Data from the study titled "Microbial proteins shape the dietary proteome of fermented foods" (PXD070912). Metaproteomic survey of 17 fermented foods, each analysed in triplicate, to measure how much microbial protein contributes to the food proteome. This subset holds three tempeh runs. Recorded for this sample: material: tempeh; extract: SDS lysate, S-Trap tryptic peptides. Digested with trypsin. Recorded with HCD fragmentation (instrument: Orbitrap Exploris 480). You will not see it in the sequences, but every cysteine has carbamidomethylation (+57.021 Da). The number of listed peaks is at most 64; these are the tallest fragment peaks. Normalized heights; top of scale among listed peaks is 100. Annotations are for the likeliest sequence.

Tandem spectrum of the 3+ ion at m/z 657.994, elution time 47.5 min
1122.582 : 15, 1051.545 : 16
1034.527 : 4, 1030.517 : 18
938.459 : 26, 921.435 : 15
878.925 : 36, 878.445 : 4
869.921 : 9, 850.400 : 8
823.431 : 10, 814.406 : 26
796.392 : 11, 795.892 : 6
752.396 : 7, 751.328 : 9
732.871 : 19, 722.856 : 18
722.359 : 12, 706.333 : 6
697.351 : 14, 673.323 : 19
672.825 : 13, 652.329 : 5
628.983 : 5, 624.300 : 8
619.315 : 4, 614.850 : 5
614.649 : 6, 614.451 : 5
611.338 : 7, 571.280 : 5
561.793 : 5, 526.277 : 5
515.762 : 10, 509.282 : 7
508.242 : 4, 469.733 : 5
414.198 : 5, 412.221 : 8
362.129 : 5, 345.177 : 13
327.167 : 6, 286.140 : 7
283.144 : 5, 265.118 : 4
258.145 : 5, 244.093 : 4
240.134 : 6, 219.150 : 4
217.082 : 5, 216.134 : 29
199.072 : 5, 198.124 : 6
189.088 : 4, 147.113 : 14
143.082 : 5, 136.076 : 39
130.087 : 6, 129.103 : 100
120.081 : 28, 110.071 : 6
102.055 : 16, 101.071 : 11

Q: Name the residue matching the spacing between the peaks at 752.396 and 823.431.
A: They sit 71.035 apart, and that matches alanine (A) (residue mass 71.037).

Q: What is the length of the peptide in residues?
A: 18 residues long.

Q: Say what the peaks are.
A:
147.113 y1
624.300 y5
752.396 y6
823.431 y7
412.221 y7^2
938.459 y8
469.733 y8^2
1051.545 y9
526.277 y9^2
1122.582 y10
561.793 y10^2
697.351 y13^2
732.871 y14^2
814.406 y15^2
878.925 y16^2
628.983 y17^3
216.134 b2
345.177 b3
508.242 b4
751.328 b7
850.400 b8
921.435 b9
1034.527 b10
129.103 y1-18
130.087 y1-17
258.145 y2-17
869.921 y16-18^2
198.124 b2-18
327.167 b3-18
244.093 internal AGD
286.140 internal DVA
101.071 imm Q
102.055 imm E
136.076 imm Y

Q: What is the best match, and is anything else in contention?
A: SKEYAGDVALN[Deamidated]AKDYAQK (confidence 0.99)